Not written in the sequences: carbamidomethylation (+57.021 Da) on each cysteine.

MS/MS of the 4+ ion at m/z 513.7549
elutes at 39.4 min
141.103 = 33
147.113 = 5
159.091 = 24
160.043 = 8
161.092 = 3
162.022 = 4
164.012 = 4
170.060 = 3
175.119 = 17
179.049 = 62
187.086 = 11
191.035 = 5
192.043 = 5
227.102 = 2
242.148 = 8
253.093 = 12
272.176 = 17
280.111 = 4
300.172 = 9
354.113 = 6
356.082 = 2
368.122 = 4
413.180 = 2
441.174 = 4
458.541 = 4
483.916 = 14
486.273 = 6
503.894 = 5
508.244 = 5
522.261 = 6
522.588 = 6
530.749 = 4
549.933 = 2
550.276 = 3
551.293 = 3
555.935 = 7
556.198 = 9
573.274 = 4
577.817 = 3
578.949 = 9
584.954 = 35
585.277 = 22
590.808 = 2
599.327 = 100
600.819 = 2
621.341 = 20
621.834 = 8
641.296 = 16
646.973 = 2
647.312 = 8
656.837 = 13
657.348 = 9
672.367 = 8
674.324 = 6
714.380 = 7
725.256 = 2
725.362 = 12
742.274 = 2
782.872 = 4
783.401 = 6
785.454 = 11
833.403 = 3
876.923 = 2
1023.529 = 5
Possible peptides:
- LWSTDHDPEMVRPALER: 0.99
Modified residues: none | Formula: C89H138N26O28S | Calculated monoisotopic mass: 2050.9895 Da | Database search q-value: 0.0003 | From protein: Aldo-keto reductase family 1 member D1 (Akr1d1, P31210) | Residues: 87-103 | Protein's organism: Rattus norvegicus
Labelled peaks: y1 175.119, y8 2+ 486.273, y10 2+ 599.327, y11 2+ 656.837, y12 2+ 725.362, y12 3+ 483.916, y13 3+ 522.261, y14 2+ 833.403, y14 3+ 555.935, y15 2+ 876.923, y15 3+ 584.954, y16 3+ 646.973, b2 300.172, b13 2+ 782.872, y10-NH3 2+ 590.808, b5-H2O 585.277, a2 272.176, internal PE 227.102, internal DH 253.093, internal DHD 368.122, internal STDH 441.174, W immonium 159.091

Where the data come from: Sample from Rattus norvegicus. Conditions of this sample: treatment: vehicle (DMSO); dose: 0 µM (1% DMSO); time: 24 h. Proteolysis: trypsin. Note that the instrument was Q Exactive.